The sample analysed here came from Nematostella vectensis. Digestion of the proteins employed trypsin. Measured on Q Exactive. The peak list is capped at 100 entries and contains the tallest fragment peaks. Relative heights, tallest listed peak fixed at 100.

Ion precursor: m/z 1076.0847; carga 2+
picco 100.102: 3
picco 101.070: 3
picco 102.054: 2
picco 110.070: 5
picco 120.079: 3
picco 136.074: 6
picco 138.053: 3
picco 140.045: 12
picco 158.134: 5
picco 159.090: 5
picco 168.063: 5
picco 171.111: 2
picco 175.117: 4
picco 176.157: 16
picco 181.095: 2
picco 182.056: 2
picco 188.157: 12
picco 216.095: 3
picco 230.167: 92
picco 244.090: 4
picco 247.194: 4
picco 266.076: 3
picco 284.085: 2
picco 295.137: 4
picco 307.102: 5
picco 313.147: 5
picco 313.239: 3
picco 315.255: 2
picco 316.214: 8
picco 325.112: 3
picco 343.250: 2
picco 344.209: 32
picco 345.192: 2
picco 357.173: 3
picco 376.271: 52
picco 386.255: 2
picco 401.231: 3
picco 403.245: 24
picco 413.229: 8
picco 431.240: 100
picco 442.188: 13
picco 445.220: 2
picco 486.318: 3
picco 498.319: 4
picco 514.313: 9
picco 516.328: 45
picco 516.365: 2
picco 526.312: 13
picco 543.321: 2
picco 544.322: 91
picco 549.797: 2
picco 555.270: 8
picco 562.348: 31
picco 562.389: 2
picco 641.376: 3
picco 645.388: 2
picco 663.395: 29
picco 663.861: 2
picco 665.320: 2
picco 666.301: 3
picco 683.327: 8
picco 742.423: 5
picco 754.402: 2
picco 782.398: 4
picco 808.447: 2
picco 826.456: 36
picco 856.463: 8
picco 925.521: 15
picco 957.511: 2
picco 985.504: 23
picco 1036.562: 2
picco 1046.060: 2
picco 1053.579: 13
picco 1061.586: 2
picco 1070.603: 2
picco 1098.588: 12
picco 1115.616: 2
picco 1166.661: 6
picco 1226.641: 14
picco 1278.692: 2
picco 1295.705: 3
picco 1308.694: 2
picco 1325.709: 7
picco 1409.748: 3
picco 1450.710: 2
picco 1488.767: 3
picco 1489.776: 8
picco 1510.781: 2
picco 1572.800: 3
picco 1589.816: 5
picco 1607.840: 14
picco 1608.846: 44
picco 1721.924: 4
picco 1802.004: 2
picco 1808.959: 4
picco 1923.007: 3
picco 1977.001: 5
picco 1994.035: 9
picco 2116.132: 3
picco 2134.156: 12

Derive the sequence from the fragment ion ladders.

Neutral precursor mass: 2150.155 Da, from m/z 1076.0847 at charge 2+.

From a start of water plus a proton (19.018), the y ions read from the C-terminal end:
y1 376.271: +357.253 = K(+229.16)
y2 562.348: +186.077 = W
y3 663.395: +101.047 = T
y4 826.456: +163.061 = Y
y5 925.521: +99.065 = V
y6 1053.579: +128.058 = Q
y7 1166.661: +113.082 = L/I
y8 1295.705: +129.044 = E
y9 1409.748: +114.043 = N
y10 1510.781: +101.033 = T
y11 1607.840: +97.059 = P
Step from the last y ion to MH+: 543.32 = unidentified residues

In the b series, reading runs from the N-terminus and begins at a proton (1.007):
b1 344.209: +343.202 = N with the terminal +229.16
b2 431.240: +87.031 = S
b3 544.322: +113.082 = L/I
b4 641.376: +97.054 = P
b5 742.423: +101.047 = T
b6 856.463: +114.040 = N
b7 985.504: +129.041 = E
b8 1098.588: +113.084 = L/I
b9 1226.641: +128.053 = Q
b10 1325.709: +99.068 = V
b11 1488.767: +163.058 = Y
b12 1589.816: +101.049 = T
Whole peptide (MH+, less water) minus the last b ion: 543.34 = possibly K(+229.16) + W (order not shown)

Sequence matched: [TMT6plex]-NSLPTNELQVYTWK[TMT6plex] (theoretical mass 2150.178 Da). The masses do not tell L from I, so that choice is not read from the ladders.

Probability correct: 0.90
Fragment ions:
431.24 b2
230.17 intact tag
544.32 b3
376.27 y1
516.33 a3
826.46 y4
344.21 b1
562.35 y2
663.40 y3
403.25 a2
985.50 b7
925.52 y5
1607.84 y11
1226.64 b9
1053.58 y6
442.19 int(PTNE)
526.31 b3-H2O
1098.59 b8
413.23 b2-H2O
316.21 a1
683.33 int(PTNELQ)
856.46 b6
555.27 int(PTNEL)
1325.71 b10
1166.66 y7
136.07 imm(Y)
159.09 imm(W)
313.15 int(PTN)
1589.82 b12
742.42 b5
244.09 int(NE)
295.14 int(PTN-H2O)
1572.80 b12-NH3
641.38 b4
1295.71 y8
357.17 int(NEL)
101.07 imm(Q)
216.10 int(TN)
1488.77 b11
1409.75 y9
102.05 imm(E)
1308.69 b10-NH3
1036.56 y6-NH3
808.45 y4-H2O
645.39 y3-H2O
1510.78 y10
957.51 a7